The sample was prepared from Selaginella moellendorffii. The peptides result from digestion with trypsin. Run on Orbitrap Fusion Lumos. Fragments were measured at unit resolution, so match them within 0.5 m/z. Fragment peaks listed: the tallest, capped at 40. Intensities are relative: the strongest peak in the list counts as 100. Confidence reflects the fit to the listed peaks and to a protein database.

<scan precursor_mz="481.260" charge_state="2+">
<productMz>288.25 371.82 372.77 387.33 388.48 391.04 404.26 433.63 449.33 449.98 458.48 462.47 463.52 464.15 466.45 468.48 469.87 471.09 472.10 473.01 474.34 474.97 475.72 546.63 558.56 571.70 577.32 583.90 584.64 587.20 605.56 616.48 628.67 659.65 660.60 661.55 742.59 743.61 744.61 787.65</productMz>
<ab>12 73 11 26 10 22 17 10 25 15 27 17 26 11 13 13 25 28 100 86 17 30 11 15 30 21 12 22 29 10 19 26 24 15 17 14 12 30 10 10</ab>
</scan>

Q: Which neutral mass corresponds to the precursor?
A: With 1.00728 as the proton mass, (m/z − 1.00728) × 2 = 960.505 Da.

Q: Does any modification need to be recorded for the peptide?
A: Modified: yes (oxidation on M1).

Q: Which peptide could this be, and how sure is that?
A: M(+15.99)ADGLAVLR
How sure: almost certain, 99%

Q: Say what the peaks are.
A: {"472.10": "prec-H2O^2", "743.61": "y7", "458.48": "y4", "387.33": "y3", "628.67": "y6", "571.70": "y5", "288.25": "y2", "787.65": "b8", "744.61": "y7 13C"}